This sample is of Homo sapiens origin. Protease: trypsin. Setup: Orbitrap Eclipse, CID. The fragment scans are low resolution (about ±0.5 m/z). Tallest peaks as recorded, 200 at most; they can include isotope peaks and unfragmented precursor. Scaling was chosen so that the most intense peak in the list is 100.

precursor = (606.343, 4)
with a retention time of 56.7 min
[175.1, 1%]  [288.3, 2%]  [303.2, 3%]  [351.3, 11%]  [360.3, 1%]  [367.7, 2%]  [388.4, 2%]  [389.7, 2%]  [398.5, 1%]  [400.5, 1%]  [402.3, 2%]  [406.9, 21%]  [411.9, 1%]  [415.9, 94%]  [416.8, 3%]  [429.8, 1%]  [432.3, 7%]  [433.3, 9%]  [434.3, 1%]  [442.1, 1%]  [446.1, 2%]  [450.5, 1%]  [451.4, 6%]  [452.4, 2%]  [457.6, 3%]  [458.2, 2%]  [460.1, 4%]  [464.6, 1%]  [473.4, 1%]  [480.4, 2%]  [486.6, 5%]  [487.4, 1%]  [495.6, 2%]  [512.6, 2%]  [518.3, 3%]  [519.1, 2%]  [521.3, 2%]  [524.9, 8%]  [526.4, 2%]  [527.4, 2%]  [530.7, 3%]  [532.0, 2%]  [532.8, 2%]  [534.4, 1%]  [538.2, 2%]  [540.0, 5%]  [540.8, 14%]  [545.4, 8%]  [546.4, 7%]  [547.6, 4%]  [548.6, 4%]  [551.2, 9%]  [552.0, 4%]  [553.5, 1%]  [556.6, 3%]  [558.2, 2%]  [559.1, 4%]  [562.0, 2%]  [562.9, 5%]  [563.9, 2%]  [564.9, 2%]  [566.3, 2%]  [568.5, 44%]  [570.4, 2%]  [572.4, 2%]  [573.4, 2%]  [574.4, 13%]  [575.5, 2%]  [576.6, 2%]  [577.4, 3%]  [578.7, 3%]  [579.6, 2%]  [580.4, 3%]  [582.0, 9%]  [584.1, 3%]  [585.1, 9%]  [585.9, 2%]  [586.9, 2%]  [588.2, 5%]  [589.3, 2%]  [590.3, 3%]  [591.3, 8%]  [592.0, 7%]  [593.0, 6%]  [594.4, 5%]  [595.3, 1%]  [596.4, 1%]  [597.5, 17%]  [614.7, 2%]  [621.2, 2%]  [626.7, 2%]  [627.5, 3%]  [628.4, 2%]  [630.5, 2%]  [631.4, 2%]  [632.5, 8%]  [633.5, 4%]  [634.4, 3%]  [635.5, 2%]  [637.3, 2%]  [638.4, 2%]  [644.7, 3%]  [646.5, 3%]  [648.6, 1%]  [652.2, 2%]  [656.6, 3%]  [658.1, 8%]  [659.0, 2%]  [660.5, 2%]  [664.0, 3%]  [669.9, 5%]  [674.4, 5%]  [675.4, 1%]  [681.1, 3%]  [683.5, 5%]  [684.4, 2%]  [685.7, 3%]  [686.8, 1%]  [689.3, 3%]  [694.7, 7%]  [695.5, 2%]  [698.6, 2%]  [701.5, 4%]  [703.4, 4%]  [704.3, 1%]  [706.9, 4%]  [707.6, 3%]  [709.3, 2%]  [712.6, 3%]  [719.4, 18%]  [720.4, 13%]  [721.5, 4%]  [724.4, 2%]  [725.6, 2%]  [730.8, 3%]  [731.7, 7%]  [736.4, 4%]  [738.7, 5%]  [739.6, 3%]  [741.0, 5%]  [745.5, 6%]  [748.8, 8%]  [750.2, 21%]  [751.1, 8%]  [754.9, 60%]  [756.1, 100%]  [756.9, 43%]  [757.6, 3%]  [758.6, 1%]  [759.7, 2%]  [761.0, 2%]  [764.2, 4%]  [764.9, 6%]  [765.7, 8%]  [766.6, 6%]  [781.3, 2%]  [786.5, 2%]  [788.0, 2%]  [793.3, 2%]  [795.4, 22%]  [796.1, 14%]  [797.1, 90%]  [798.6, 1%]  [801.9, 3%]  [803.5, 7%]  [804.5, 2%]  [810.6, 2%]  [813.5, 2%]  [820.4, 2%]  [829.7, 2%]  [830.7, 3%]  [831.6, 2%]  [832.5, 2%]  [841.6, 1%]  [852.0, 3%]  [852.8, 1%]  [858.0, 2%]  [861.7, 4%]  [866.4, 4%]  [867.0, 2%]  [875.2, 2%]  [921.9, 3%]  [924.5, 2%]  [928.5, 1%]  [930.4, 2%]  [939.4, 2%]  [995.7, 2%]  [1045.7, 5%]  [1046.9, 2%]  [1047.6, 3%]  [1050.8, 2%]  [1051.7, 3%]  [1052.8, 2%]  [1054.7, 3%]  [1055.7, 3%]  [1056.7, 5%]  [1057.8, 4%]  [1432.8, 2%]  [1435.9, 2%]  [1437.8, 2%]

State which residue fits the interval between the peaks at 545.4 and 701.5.
The separation is 156.1, consistent with arginine (R) at residue mass 156.1.

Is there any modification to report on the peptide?
Affirmative: a TMTpro tag on the N-terminus and a TMTpro tag on K7.

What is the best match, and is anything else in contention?
[TMTpro]-QLQELEK[TMTpro]DEREQLR, 99%

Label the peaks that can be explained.
288.3 is y2; 545.4 is y4; 701.5 is y5; 351.3 is y5²⁺; 415.9 is y6²⁺; 540.8 is y10³⁺; 433.3 is b1; 674.4 is b3; 803.5 is b4; 1045.7 is b6; 797.1 is b8²⁺; 750.2 is b13³⁺; 646.5 is a3; 434.3 is b1 iso1; 675.4 is b3 iso1; 804.5 is b4 iso1; 1046.9 is b6 iso1